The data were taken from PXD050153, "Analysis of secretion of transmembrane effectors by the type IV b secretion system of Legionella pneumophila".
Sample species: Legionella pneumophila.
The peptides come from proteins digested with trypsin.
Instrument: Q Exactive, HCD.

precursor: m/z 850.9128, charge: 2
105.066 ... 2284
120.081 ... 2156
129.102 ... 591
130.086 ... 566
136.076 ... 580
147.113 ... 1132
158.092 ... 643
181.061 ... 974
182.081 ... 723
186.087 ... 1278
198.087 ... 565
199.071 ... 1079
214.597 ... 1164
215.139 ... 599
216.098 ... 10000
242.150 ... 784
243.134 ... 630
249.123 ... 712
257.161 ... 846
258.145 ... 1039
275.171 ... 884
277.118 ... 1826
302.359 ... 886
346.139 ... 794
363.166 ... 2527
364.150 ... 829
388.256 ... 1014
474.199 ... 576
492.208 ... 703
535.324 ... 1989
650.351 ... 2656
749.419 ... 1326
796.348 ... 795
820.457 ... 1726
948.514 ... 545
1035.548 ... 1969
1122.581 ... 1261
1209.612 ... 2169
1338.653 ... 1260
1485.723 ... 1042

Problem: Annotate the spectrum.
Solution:
- 147.113: y1
- 275.171: y2
- 388.256: y3
- 535.324: y4
- 650.351: y5
- 749.419: y6
- 820.457: y7
- 948.514: y8
- 1035.548: y9
- 1122.581: y10
- 1209.612: y11
- 1338.653: y12
- 1485.723: y13
- 216.098: b2
- 363.166: b3
- 492.208: b4
- 129.102: y1-H2O
- 130.086: y1-NH3
- 257.161: y2-H2O
- 258.145: y2-NH3
- 198.087: b2-H2O
- 199.071: b2-NH3
- 346.139: b3-NH3
- 474.199: b4-H2O
- 242.150: int LQ
- 249.123: int FE-CO
- 277.118: int FE
- 364.150: int FES
- 120.081: imm. F

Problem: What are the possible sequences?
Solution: {"SQFESSSQAVDFLQK": 0.99}

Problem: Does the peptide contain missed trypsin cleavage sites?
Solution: Missed cleavages: none.

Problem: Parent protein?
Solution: enoyl-CoA hydratase (JBJ86_02880, A0AAN5PHH2), residues 75 to 89; the same sequence is also encoded elsewhere (other genes: 5).